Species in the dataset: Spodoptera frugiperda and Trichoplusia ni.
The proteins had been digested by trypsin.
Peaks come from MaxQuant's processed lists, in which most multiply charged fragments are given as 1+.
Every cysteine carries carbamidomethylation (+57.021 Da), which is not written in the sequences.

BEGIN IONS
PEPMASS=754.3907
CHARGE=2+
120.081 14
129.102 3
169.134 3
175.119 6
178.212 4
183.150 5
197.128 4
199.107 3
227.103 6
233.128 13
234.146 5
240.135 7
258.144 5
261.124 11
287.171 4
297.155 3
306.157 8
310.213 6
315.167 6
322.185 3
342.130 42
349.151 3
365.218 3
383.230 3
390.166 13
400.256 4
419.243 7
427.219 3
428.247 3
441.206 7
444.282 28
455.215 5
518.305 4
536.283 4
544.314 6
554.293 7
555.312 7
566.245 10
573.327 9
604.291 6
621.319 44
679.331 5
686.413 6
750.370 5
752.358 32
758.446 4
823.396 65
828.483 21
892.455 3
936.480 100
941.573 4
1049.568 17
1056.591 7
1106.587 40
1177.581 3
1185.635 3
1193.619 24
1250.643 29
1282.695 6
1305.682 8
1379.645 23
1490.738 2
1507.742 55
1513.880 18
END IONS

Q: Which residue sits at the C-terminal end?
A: Arginine, written R.

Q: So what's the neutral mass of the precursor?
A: M = (m/z − 1.00728) × 2 = 1506.767 Da.

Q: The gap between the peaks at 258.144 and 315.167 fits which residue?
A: Between the peaks lies a gap of 57.023, matching glycine (G), for which the residue mass is 57.021.

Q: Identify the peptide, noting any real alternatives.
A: GSLGSGILAMPMAFR (99%)

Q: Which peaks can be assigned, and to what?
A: F immonium (120.081), y1 (175.119), b3-H2O (240.135), b3 (258.144), a4 (287.171), b4-H2O (297.155), b4 (315.167), y2 (322.185), b6-H2O (441.206), b7-H2O (554.293), y5-NH3 (604.291), y5 (621.319), y6 (752.358), y7 (823.396), y8 (936.480), y9 (1049.568), y10 (1106.587), y11 (1193.619), y12 (1250.643)

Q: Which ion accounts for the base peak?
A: Peak at m/z 936.480, assigned y8: the last 8 residues (LAMPMAFR), charge 1+.

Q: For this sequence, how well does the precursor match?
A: The m/z should be 754.3916 in theory, so the error is -1.2 ppm.

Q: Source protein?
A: Proton-coupled amino acid transporter-like protein CG1139 isoform X1 (LOC118268686, A0A9R0D3U9, Spodoptera frugiperda), residues 107 to 121; number of other genes with the same peptide: 2.